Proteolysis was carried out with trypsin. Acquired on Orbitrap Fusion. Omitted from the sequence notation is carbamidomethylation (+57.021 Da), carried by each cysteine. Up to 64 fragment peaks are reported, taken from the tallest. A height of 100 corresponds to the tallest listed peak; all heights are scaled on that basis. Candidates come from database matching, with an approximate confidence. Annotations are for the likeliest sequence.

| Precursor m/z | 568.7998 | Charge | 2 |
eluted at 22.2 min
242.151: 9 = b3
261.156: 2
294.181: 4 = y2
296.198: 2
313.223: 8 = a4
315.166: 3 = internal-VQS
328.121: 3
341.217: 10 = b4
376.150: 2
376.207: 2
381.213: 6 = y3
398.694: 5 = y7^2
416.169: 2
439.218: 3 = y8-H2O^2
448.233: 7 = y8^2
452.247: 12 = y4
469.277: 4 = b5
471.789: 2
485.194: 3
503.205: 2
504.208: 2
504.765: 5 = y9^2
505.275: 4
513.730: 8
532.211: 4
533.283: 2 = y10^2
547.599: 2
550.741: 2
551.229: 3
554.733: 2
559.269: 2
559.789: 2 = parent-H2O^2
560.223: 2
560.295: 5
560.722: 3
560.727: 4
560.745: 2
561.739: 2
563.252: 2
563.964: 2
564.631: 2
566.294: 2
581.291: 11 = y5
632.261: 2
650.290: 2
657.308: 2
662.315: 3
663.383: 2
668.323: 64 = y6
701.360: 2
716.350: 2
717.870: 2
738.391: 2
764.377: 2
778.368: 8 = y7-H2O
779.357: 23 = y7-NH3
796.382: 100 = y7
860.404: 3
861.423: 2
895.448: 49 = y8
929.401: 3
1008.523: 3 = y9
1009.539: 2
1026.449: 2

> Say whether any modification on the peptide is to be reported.
The answer is no.

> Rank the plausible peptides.
1. AGLVQSEASFK [0.99]

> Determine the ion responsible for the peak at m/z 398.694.
The identity of the m/z 398.694 peak is y7^2: the last 7 residues (QSEASFK), charge 2+.

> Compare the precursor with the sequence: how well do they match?
We calculate m/z 568.8009, so the error is -2.0 ppm.

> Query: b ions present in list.
b3, b4 and b5.